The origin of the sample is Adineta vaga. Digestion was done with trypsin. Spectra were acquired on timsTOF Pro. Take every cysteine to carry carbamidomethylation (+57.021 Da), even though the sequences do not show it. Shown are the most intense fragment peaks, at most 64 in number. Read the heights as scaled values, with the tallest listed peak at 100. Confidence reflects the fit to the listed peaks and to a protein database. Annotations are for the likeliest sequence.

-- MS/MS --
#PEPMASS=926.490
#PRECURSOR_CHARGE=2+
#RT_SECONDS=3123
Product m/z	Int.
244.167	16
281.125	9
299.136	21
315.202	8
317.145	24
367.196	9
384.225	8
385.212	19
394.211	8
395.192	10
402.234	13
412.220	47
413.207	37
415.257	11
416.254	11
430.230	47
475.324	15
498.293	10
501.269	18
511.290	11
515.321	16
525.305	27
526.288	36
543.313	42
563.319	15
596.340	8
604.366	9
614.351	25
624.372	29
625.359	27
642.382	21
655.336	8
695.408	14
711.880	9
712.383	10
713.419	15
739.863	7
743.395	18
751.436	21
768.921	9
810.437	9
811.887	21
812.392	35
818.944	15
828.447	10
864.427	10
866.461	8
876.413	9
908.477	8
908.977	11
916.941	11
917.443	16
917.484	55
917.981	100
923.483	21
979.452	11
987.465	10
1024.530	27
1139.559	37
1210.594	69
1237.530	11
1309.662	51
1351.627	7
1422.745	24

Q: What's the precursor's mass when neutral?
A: Taking the proton mass 1.00728 off the m/z and then multiplying by 2 gives 1850.965 Da.

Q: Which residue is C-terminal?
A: K (lysine).

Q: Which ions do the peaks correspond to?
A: y4 = 475.32, y5 +E = 604.37, y6 +F = 751.44, y7 +D = 866.46, y8 +G = 923.48, y9 +T = 1024.53, y10 +D = 1139.56, y11 +A = 1210.59, y12 +V = 1309.66, y12(2+) = 655.34, y13 +I = 1422.75, y13(2+) = 711.88, y15(2+) +TI = 818.94, b3 +QST = 317.15, b4 +I = 430.23, b5 +I = 543.31, b6 +V = 642.38, b7 +A = 713.42, b8 +D = 828.45, b3-18 = 299.14, b4-18 = 412.22, b4-17 = 413.21, b5-18 = 525.31, b5-17 = 526.29, b6-18 = 624.37, b6-17 = 625.36, b7-18 = 695.41, b8-18 = 810.44, a4 = 402.23, a5 = 515.32, prec-18(2+) = 917.48, prec-17(2+) = 917.98, int. STII = 415.26, y13(2+)+i = 712.38

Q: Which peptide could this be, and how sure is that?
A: QSTIIVADTGDFESLKK (99%)
Probable second peptide in the scan: VESGKLEEDWDFTAPK/2 at m/z 925.95, with y2 = 244.17, y3 = 315.20, y4 = 416.25, b5 = 501.27, y5 = 563.32, b6 = 614.35, b7 = 743.40, y7 = 864.43, y8 = 979.45, b9 = 987.47, y10 = 1237.53